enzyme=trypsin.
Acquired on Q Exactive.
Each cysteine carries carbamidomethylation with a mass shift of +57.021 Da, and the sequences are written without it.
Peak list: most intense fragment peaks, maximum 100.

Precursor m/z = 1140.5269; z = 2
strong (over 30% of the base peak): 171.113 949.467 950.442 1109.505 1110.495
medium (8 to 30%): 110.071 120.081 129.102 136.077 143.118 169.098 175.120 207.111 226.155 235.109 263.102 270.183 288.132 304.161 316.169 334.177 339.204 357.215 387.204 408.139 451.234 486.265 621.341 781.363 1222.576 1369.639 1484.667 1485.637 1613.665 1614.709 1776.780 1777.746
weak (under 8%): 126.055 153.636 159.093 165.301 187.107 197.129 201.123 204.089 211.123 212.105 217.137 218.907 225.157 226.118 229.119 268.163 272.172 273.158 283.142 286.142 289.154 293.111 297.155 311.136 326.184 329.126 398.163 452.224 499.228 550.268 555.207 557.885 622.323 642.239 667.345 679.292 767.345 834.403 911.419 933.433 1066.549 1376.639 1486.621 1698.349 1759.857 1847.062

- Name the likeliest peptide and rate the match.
  AVVSFYEDFLCPACGIFER (high)

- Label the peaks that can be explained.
  949.467 is y8 | 1109.505 is y9 | 171.113 is b2 | 1222.576 is y10 | 175.120 is y1 | 136.077 is imm. Y | 143.118 is a2 | 1484.667 is y12 | 339.204 is b4-H2O | 1369.639 is y11 | 316.169 is internal-VSF-H2O | 120.081 is imm. F | 451.234 is y3 | 621.341 is y5 | 408.139 is internal-YED | 235.109 is internal-SF | 270.183 is b3 | 486.265 is b5-H2O | 781.363 is y6 | 1776.780 is y14 | 304.161 is y2 | 357.215 is b4 | 334.177 is internal-VSF | 169.098 is internal-PA | 263.102 is internal-DF | 187.107 is internal-VS | 667.345 is b6 | 555.207 is internal-FYED | 911.419 is b8 | 834.403 is y7-H2O

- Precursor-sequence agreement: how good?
  Theoretical m/z 1140.5268; mass error +0.1 ppm.

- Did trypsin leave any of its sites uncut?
  None present.